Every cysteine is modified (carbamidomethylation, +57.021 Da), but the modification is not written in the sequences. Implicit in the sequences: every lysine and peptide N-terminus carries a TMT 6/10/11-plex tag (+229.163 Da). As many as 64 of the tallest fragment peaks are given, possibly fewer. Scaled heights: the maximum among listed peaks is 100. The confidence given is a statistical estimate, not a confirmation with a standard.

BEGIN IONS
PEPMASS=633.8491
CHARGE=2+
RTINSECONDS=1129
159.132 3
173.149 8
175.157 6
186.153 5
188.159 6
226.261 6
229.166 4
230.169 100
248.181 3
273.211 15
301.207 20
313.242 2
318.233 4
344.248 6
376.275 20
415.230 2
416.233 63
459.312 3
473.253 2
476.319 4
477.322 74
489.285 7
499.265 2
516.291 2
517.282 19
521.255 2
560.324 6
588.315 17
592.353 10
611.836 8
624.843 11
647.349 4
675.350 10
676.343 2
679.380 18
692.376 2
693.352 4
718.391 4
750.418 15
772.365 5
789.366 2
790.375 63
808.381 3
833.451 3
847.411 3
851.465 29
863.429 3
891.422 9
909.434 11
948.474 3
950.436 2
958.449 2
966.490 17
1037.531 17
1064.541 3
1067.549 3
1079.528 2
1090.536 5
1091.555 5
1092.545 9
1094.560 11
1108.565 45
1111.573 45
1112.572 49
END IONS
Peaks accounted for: {"y1": 376.275, "y2": 477.322, "y3": 592.353, "y4": 679.380, "y5": 750.418, "y6": 851.465, "y7": 966.490, "b1": 301.207, "b2": 416.233, "b3": 517.282, "b4": 588.315, "b5": 675.350, "b6": 790.375, "b7": 891.422, "y2-H2O": 459.312, "y6-H2O": 833.451, "y7-H2O": 948.474, "b3-H2O": 499.265, "b6-H2O": 772.365, "a1": 273.211, "a3": 489.285, "a4": 560.324, "a7": 863.429, "prec-H2O^2+": 624.843, "cleaved tag": 230.169}
Suggested sequence: ADTASDTK - confident
Modified residues: only the fixed ones | Calculated mass: 1265.6869 Da | Explained intensity: 64% | Cleavages seen: 7 of 7 | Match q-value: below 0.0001 | Source protein: FYVE and coiled-coil domain-containing protein 1 (FYCO1, Q9BQS8) | Location: 379-386 | Species: Homo sapiens | Precursor neutral mass: 1265.684 Da | Stretches of unproven order: none

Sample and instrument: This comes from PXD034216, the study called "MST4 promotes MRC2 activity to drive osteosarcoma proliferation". The biological source of the sample is Homo sapiens. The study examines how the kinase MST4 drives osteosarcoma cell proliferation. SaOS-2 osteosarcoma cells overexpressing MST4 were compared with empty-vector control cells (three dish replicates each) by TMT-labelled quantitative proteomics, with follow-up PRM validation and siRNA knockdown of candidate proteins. The sample: strain: SaOS-2; material: osteosarcoma cells; tmt mix: MST4 overexpression and empty vector control, three replicates each. Digestion of the proteins employed trypsin. These are HCD spectra acquired on Orbitrap Fusion.